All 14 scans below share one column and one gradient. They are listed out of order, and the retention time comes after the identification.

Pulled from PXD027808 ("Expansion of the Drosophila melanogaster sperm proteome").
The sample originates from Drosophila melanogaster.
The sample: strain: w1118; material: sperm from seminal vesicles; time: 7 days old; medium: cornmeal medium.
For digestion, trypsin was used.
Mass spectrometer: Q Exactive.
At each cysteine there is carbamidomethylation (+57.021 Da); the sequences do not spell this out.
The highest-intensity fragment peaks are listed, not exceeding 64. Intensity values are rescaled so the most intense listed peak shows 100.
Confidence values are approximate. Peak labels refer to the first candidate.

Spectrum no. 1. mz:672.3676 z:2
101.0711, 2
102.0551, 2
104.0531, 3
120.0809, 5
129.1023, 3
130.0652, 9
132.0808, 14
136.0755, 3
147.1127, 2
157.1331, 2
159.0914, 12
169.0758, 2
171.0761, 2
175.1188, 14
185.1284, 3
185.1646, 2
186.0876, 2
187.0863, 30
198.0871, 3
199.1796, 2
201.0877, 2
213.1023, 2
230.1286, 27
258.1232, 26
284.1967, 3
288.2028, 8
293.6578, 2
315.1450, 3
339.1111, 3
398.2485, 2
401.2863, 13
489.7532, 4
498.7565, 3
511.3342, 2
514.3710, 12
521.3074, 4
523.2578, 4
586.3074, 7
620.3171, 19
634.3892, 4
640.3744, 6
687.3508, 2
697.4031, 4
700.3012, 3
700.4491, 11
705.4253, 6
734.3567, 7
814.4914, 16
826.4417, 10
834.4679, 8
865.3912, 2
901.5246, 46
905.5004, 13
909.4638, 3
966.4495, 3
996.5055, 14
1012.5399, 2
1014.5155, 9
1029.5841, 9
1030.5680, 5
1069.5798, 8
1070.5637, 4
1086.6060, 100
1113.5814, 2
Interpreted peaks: y1 +R 175.1188; y2 +L 288.2028; y3 +L 401.2863; y4 +L 514.3710; y5 +W 700.4491; y6 +N 814.4914; y7 +S 901.5246; y8 +Q 1029.5841; y9 +G 1086.6060; b2 +AW 258.1232; b3 +G 315.1450; y9-NH3 1069.5798; a2 230.1286; GQ internal 186.0876; immonium Q 101.0711; immonium W 159.0914
Peptide matches:
#1 AWGQSNWLLLR: confident, 99%
Recorded at 81.9 min

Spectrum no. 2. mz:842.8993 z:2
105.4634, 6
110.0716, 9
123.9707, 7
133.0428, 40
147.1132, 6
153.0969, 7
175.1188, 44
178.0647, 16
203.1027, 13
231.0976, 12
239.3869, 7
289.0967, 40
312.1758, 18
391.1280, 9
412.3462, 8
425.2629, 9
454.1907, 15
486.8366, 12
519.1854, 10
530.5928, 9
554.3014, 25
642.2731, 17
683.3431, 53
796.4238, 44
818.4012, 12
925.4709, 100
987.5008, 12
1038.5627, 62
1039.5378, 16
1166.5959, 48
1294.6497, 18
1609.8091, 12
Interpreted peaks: y1 +R 175.1188; y2 +H 312.1758; y3 +L 425.2629; y4 +E 554.3014; y5 +E 683.3431; y6 +I 796.4238; y7 +E 925.4709; y8 +I 1038.5627; y9 +Q 1166.5959; y10 +Q 1294.6497; b2 +TE 231.0976; b3 +C 391.1280; b4 +Q 519.1854; a2 203.1027; CQ internal 289.0967; immonium H 110.0716; immonium C(cam) 133.0428
Peptide matches:
#1 TECQQIEIEELHR: confident, 99%
Recorded at 48.9 min

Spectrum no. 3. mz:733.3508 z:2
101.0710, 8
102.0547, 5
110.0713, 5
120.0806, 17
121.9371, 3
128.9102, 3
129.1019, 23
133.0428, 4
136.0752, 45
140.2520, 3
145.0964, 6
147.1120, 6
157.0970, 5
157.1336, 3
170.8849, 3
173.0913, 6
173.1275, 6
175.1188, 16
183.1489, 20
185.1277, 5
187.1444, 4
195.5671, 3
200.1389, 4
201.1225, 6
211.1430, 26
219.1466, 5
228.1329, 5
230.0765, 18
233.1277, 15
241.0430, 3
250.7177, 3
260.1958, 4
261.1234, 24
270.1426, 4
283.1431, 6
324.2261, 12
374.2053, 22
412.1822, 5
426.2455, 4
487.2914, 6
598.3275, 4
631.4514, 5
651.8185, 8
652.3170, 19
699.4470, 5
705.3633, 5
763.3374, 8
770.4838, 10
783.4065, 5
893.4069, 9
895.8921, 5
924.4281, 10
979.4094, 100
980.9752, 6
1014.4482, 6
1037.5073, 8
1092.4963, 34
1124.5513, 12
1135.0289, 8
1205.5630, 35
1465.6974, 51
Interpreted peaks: y1 +R 175.1188; y6 763.3374; y8 +SE 979.4094; y9 +I 1092.4963; y10 +L 1205.5630; y11^2 +P 651.8185; b2 +YP 261.1234; b3 +L 374.2053; b4 +I 487.2914; a2 233.1277; precursor 1465.6974; IS-CO internal 173.1275; PL-CO internal 183.1489; IS internal 201.1225; PL internal 211.1430; PLI internal 324.2261; immonium E 102.0547; immonium Y 136.0752
Peptide matches:
#1 YPLISENEVMDR: confident, 99%
Recorded at 63.7 min

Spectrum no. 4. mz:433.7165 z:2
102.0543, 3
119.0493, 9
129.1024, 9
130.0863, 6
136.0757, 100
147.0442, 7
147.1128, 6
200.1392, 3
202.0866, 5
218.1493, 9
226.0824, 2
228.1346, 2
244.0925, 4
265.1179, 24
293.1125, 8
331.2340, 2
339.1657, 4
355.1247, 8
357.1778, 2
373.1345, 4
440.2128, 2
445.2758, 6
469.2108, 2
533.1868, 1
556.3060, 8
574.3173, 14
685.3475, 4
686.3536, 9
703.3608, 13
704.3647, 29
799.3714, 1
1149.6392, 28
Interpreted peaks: y1 +K 147.1128; y2 +A 218.1493; y3 +L 331.2340; y4 +N 445.2758; y5 +E 574.3173; y6 +E 703.3608; b2 +YE 293.1125; y1-H2O 129.1024; y1-NH3 130.0863; y2-H2O 200.1392; y5-H2O 556.3060; y6-H2O 685.3475; a2 265.1179; EN-H2O internal 226.0824; NL internal 228.1346; EN internal 244.0925; ENL-H2O internal 339.1657; EEN-H2O internal 355.1247; ENL internal 357.1778; EEN internal 373.1345; immonium E 102.0543; immonium Y 136.0757
Peptide matches:
#1 YEENLAK: confident, 99%
Recorded at 29.9 min

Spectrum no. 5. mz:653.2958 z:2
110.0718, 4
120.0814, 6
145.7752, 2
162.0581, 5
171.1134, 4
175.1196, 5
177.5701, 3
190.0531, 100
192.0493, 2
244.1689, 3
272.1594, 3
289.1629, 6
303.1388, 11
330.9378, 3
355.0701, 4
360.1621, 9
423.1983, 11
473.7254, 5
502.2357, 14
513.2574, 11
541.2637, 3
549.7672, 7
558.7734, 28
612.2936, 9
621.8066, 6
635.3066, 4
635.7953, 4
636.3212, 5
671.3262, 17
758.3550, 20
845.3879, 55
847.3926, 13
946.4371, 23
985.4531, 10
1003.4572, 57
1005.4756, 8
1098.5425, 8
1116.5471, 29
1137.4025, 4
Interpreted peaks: y1 +R 175.1196; y2 +N 289.1629; y4 +SH 513.2574; y6 +GT 671.3262; y7 +S 758.3550; y8 +S 845.3879; y8^2 423.1983; y9 +T 946.4371; y9^2 473.7254; y10 +G 1003.4572; y10^2 502.2357; y11 +I 1116.5471; y11^2 558.7734; b1 +[+42.0106]-M[+15.9949] 190.0531; b2 +I 303.1388; b3 +G 360.1621; y10-H2O 985.4531; y11-H2O 1098.5425; y11-H2O^2 549.7672; a1 162.0581; IG internal 171.1134; IGT internal 272.1594; immonium H 110.0718
Peptide matches:
#1 [+42.0106]-M[+15.9949]IGTSSGTSHNR: confident, 99%
Recorded at 29.2 min

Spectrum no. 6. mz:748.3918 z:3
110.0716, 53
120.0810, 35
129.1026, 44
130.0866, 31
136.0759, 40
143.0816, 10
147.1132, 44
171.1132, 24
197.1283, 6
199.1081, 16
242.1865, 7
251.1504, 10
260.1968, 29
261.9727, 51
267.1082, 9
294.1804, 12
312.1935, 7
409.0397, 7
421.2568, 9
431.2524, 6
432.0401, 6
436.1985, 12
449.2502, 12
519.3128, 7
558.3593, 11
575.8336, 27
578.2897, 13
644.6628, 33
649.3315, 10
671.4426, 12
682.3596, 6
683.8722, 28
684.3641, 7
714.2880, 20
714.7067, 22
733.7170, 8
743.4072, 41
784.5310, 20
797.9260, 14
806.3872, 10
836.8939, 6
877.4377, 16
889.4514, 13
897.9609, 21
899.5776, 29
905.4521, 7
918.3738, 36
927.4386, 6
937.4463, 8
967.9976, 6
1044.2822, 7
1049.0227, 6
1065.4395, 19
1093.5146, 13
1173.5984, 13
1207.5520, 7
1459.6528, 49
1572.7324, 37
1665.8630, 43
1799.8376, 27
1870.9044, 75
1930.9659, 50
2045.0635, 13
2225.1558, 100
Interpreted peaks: y1 +K 147.1132; y2 +L 260.1968; y5 +NAL 558.3593; y6 +I 671.4426; y7 +I 784.5310; y10^2 +NHD 575.8336; y12^2 +TD 683.8722; y14^2 +ID 797.9260; y15 +A 1665.8630; y16^2 +E 897.9609; y17^3 +H 644.6628; y18 +L 2045.0635; y18^3 682.3596; y19^3 +P 714.7067; b2 +TP 199.1081; b3 +L 312.1935; b4 +H 449.2502; b5 +E 578.2897; b6 +A 649.3315; b8 +ID 877.4377; b10 +TD 1093.5146; b11 +N 1207.5520; b13 +HD 1459.6528; b14 +I 1572.7324; b16 +IN 1799.8376; b17 +A 1870.9044; b19^2 +LL 1049.0227; y1-H2O 129.1026; y1-NH3 130.0866; y2-H2O 242.1865; y16-NH3^2 889.4514; b3-H2O 294.1804; b17-NH3^2 927.4386; a2 171.1132; a4 421.2568; LH internal 251.1504; HE internal 267.1082; immonium H 110.0716
Peptide matches:
#1 TPLHEAIDTDNHDIINALLK: confident, 99%
Recorded at 76.5 min

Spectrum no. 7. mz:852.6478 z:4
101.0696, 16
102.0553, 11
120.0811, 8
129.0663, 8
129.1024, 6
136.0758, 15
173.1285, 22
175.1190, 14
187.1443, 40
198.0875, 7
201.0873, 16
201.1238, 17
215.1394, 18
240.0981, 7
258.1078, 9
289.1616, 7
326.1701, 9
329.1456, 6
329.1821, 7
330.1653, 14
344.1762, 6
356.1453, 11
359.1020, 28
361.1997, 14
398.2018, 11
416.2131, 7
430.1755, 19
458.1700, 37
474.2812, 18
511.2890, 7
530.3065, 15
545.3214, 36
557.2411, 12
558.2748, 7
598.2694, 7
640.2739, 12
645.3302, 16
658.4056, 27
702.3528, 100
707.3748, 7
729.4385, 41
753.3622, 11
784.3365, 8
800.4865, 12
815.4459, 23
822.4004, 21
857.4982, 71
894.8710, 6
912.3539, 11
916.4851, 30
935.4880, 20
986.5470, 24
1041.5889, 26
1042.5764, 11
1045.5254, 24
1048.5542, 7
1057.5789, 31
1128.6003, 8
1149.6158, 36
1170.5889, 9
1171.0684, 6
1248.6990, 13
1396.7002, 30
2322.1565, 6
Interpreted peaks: y1 +R 175.1190; y2 +W 361.1997; y3 +I 474.2812; y4 +A 545.3214; y5 +L 658.4056; y6 +A 729.4385; y7 +A 800.4865; y8 +G 857.4982; y9 +E 986.5470; y10 +A 1057.5789; y11 +A 1128.6003; b2 +SL 201.1238; b3 +Q 329.1821; b4 +S 416.2131; b16^2 894.8710; y2-NH3 344.1762; b4-H2O 398.2018; b5-H2O 511.2890; a2 173.1285; AEG-H2O internal 240.0981; AEG internal 258.1078; VDN internal 329.1456; immonium Q 101.0696; immonium E 102.0553; immonium Y 136.0758
Peptide matches:
#1 SLQSIGCSEVHVDNM[+15.9949]DYAEQAAEGAALAIWR: confident, 99%
Likely interfering peptide: TLDLDLKLEPEEIETLGDQINR [z=3] - b2 215.1394; y2 289.1616; b3 330.1653; y4 530.3065; b5 558.2748; y5 645.3302; y6 702.3528; y8 916.4851; b9 1041.5889; y9 1045.5254
Recorded at 84.7 min

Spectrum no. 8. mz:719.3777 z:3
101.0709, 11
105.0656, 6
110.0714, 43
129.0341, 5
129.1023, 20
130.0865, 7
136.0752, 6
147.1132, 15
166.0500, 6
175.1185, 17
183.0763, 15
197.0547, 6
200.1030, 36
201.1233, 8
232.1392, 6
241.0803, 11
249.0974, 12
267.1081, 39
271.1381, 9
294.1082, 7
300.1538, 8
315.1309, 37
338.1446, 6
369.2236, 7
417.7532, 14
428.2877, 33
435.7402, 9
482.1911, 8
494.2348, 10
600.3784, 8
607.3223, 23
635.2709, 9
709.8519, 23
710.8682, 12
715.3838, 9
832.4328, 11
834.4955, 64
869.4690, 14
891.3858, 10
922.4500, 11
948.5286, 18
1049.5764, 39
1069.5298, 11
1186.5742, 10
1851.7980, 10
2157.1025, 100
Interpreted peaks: y1 +R 175.1185; y5 600.3784; y6^2 +H 369.2236; y7 +P 834.4955; y7^2 417.7532; y8 +N 948.5286; y9 +T 1049.5764; b2 +HE 267.1081; b3 +A 338.1446; b5 +GV 494.2348; b6 +I 607.3223; b2-H2O 249.0974; immonium Q 101.0709; immonium H 110.0714
Peptide matches:
#1 HEAGVITNADVTNPHQVVVR: confident, 99%
Recorded at 51.0 min

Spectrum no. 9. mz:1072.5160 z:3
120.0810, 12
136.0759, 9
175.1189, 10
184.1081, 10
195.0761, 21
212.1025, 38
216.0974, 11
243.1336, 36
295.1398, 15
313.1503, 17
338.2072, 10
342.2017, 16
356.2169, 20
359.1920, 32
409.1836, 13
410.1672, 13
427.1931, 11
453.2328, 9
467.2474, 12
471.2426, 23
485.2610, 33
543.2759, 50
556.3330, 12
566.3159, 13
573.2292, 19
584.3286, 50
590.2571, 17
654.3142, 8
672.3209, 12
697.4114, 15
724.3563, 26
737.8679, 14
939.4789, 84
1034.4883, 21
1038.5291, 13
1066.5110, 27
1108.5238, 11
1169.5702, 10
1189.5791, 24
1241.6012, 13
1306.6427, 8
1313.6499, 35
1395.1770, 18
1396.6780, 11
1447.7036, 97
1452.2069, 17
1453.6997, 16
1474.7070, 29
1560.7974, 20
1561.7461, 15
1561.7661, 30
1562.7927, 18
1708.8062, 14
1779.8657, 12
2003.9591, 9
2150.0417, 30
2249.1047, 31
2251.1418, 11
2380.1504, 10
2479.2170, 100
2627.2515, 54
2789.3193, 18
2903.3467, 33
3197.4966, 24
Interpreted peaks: y3 +PDK 359.1920; y5 +PS 543.2759; y6 +E 672.3209; y9 +PGI 939.4789; y10 +V 1038.5291; y11 +M 1169.5702; y12 +H 1306.6427; y14 +PA 1474.7070; y14^2 737.8679; y15 +S 1561.7661; y16 +F 1708.8062; y17 +A 1779.8657; y20 +EQL 2150.0417; y21 +V 2249.1047; y22^2 +E 1189.5791; y23 +T 2479.2170; y24^2 +F 1313.6499; y25 +Y 2789.3193; y25^2 1395.1770; y26 +N 2903.3467; y26^2 1452.2069; b2 +NP 212.1025; b3 +T 313.1503; b4 +N 427.1931; b5 +Y 590.2571; y6-H2O 654.3142; y19-NH3 2003.9591; b2-NH3 195.0761; b3-H2O 295.1398; b4-H2O 409.1836; b4-NH3 410.1672; b5-NH3 573.2292; a2 184.1081; precursor-H2O^3 1066.5110; TN internal 216.0974; immonium F 120.0810; immonium Y 136.0759
Peptide matches:
#1 NPTNYFTEVEQLAFSPAHMVPGIEPSPDK: confident, 99%
Likely interfering peptide: ELIEVLPLEEFQADETLR [z=2] - y1 175.1189; b2 243.1336; b3 356.2169; b4 485.2610; b5 584.3286; b6 697.4114; y9 1108.5238; y12 1447.7036
Recorded at 94.1 min

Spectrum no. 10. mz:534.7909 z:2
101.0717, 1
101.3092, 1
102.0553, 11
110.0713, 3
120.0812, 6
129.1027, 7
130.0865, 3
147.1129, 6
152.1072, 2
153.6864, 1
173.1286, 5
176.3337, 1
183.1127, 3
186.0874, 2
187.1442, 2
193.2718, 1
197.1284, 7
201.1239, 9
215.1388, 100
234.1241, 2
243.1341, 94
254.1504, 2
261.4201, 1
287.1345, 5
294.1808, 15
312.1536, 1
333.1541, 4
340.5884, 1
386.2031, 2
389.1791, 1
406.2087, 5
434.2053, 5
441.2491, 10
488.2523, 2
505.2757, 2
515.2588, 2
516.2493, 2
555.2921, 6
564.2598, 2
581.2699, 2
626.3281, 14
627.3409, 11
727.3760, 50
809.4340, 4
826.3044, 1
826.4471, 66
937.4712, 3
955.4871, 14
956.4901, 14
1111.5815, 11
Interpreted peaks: y1 +K 147.1129; y2 +F 294.1808; y3 +F 441.2491; y4 +N 555.2921; y5 +A 626.3281; y6 +T 727.3760; y7 +V 826.4471; y8 +E 955.4871; b2 +LE 243.1341; y1-H2O 129.1027; y1-NH3 130.0865; y8-H2O 937.4712; a2 215.1388; VT-CO internal 173.1286; VT-H2O internal 183.1127; AN internal 186.0874; VT internal 201.1239; TAN internal 287.1345; ANF internal 333.1541; VTAN internal 386.2031; TANF internal 434.2053; immonium E 102.0553; immonium F 120.0812; y8 iso1 956.4901
Peptide matches:
#1 LEVTANFFK: confident, 99%
Recorded at 66.7 min

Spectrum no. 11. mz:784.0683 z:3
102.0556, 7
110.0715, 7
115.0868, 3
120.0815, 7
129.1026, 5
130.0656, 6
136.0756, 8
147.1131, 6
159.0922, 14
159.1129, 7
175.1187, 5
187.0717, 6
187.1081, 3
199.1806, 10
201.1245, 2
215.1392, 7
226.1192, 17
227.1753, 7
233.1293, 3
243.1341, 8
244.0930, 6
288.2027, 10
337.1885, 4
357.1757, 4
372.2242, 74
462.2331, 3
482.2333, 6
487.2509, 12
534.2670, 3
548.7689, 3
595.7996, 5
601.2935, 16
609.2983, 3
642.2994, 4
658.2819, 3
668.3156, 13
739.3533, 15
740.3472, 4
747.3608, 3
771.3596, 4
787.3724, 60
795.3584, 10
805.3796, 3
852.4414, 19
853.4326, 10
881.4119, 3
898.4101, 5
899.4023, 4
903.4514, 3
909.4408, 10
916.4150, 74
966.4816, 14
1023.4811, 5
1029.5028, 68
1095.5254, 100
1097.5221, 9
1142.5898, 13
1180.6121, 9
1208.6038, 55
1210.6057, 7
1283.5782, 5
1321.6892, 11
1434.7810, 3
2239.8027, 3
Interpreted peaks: y1 +K 147.1131; y3 +PQ 372.2242; y4 +D 487.2509; y5 +N 601.2935; y6 +W 787.3724; y7 +E 916.4150; y8 +L 1029.5028; y9 +L 1142.5898; b2 +SV 187.1081; b5 +SAH 482.2333; b6 +W 668.3156; b7 +A 739.3533; b8 +L 852.4414; b10 +GG 966.4816; b11 +E 1095.5254; b12 +L 1208.6038; b13 +L 1321.6892; b14 +L 1434.7810; y1-H2O 129.1026; y7-H2O 898.4101; b12-H2O^2 595.7996; a2 159.1129; a12 1180.6121; GE internal 187.0717; LL-CO internal 199.1806; EL-CO internal 215.1392; PQ internal 226.1192; LL internal 227.1753; EL internal 243.1341; GGE internal 244.0930; LGGE internal 357.1757; immonium E 102.0556; immonium H 110.0715; immonium W 159.0922
Peptide matches:
#1 SVSAHWALGGELLLEWNDPQK: confident, 99%
Likely interfering peptide: AFVHWYVGEGM[+15.9949]EEGEFSEAR [z=3] - y1 175.1187; y4 462.2331; y5 609.2983; y7 795.3584; b7 903.4514
Recorded at 95.0 min

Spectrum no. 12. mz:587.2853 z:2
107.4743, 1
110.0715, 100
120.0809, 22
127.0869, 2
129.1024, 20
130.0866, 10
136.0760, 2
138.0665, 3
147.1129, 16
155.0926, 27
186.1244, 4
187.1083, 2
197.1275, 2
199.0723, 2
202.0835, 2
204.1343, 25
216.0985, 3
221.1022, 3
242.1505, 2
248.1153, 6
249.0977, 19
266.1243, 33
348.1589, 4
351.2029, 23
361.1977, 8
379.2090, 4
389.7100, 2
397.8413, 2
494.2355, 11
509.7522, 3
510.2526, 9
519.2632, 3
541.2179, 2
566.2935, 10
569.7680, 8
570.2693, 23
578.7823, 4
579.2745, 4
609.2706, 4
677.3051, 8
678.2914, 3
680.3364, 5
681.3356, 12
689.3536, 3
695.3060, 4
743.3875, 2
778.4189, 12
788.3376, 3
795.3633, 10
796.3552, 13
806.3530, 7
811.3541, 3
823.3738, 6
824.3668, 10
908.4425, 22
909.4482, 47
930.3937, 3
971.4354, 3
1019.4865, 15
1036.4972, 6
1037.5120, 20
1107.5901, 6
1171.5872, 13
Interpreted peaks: y1 +K 147.1129; y2 +G 204.1343; y3 +F 351.2029; y5 +SQ 566.2935; y6 +N 680.3364; y7 +D 795.3633; y8 +L 908.4425; y9 +Q 1036.4972; b2 +HQ 266.1243; b3 +L 379.2090; b4 +D 494.2355; b6 +NS 695.3060; b6^2 348.1589; b7 +Q 823.3738; y1-H2O 129.1024; y1-NH3 130.0866; y2-H2O 186.1244; y2-NH3 187.1083; y9-NH3 1019.4865; y9-H2O^2 509.7522; b2-H2O 248.1153; b2-NH3 249.0977; b3-H2O 361.1977; b6-H2O 677.3051; NS internal 202.0835; SQ internal 216.0985; QL internal 242.1505; immonium H 110.0715; immonium F 120.0809
Peptide matches:
#1 HQLDNSQFGK: confident, 99%
Recorded at 32.8 min

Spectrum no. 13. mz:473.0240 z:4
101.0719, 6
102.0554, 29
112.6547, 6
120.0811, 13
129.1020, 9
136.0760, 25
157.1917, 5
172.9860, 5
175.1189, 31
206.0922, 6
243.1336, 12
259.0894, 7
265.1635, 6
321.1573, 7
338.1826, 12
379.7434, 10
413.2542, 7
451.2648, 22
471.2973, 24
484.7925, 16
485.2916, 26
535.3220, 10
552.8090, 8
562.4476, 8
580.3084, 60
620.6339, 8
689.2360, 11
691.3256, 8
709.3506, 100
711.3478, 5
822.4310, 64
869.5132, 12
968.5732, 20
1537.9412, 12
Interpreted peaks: y1 +R 175.1189; y2 +Y 338.1826; y3 +L 451.2648; y4 +E 580.3084; y5 +E 709.3506; y6 +I 822.4310; b2^2 +KK 129.1020; b7 869.5132; b8 +V 968.5732; b8^2 484.7925; y2-NH3 321.1573; LE internal 243.1336; immonium Q 101.0719; immonium E 102.0554; immonium Y 136.0760
Peptide matches:
#1 KKLEELQVVIEELYR: confident, 99%
Recorded at 88.2 min

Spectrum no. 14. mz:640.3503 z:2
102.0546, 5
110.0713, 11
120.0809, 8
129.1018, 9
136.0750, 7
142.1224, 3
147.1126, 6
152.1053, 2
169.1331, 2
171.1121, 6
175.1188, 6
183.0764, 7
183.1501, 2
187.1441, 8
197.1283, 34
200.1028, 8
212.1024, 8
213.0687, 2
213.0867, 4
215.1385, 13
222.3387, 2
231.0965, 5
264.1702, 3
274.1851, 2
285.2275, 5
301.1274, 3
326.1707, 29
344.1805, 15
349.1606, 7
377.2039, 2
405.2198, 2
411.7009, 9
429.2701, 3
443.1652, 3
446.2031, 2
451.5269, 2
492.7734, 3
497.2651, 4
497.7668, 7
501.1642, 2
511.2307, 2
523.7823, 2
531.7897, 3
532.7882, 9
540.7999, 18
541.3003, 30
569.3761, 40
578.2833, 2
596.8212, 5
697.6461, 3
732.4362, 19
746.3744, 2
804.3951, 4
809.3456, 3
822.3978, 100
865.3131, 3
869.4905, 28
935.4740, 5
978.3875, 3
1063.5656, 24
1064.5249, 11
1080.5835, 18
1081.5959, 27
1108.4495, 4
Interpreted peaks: y1 +R 175.1188; y5 569.3761; y6 +Y 732.4362; y7 +H 869.4905; y9 +PN 1080.5835; y9^2 540.7999; b2 +AQ 200.1028; y9-NH3 1063.5656; b2-NH3 183.0764; PNH internal 349.1606; immonium H 110.0713; immonium Y 136.0750
Peptide matches:
#1 AQPNHYPALLR: confident, 98%
Likely interfering peptide: LTEIPFNSTEK [z=2] - y1 147.1126; b2 215.1385; b3 344.1805; y3 377.2039; y7 822.3978; y9 1064.5249
Recorded at 53.5 min